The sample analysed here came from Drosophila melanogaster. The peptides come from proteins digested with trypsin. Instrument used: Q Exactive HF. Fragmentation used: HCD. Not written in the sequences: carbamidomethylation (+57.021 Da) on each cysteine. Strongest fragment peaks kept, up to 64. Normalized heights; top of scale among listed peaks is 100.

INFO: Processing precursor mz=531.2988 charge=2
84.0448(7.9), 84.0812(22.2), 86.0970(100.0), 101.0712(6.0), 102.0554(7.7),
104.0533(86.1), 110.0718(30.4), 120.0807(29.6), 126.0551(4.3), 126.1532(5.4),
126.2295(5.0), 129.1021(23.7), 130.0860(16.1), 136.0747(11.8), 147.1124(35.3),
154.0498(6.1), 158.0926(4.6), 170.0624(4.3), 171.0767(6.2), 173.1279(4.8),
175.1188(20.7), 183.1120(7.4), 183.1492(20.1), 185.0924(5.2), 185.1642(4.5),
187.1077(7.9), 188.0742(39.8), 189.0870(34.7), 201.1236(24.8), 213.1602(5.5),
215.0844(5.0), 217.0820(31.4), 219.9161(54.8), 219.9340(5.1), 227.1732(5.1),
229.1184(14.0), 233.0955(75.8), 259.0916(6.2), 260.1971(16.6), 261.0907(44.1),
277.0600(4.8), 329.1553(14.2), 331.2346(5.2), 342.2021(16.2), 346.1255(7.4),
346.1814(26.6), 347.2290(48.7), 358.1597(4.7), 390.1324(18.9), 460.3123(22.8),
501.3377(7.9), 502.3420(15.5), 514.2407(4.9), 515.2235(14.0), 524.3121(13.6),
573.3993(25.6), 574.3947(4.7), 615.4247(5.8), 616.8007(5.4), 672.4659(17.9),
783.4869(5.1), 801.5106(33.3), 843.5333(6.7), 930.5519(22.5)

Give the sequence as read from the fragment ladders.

The precursor is at m/z 531.2988, its charge is 2+, and its neutral mass is 1060.583 Da.

y ladder, starting at 19.018 for water plus a proton, read from the C-terminus:
y1 147.1124: +128.0946 = K
y2 260.1971: +113.0847 = L/I
y3 347.2290: +87.0319 = S
y4 460.3123: +113.0833 = L/I
y5 573.3993: +113.0870 = L/I
y6 672.4659: +99.0666 = V
y7 801.5106: +129.0447 = E
y8 930.5519: +129.0413 = E
Interval from the last y ion to the full peptide (MH+): 131.04 = M

b-ion ladder, read starting at the N-terminus, from a single proton (1.007):
b2 261.0907: +260.0834 = tentatively E + M, order unknown
b3 390.1324: +129.0417 = E

The matched sequence, MEEVILSLK, has a theoretical mass of 1060.584 Da. Note that the steps do not separate L from I.

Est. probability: 0.99
Explained peaks: imm E-H2O (84.0448); imm K-NH3 (84.0812); imm L/I (86.0970); imm E (102.0554); imm M (104.0533); y1-H2O (129.1021); y1-NH3 (130.0860); y1 (147.1124); internal-LS-CO (173.1279); internal-LS-H2O (183.1120); internal-VI-CO (185.1642); internal-LS (201.1236); internal-VI (213.1602); internal-IL (227.1732); internal-EV (229.1184); a2 (233.0955); internal-EE (259.0916); y2 (260.1971); b2 (261.0907); internal-EVI (342.2021); y3 (347.2290); internal-EEV (358.1597); b3 (390.1324); y4 (460.3123); y5 (573.3993); y6 (672.4659); y7 (801.5106); y8 (930.5519)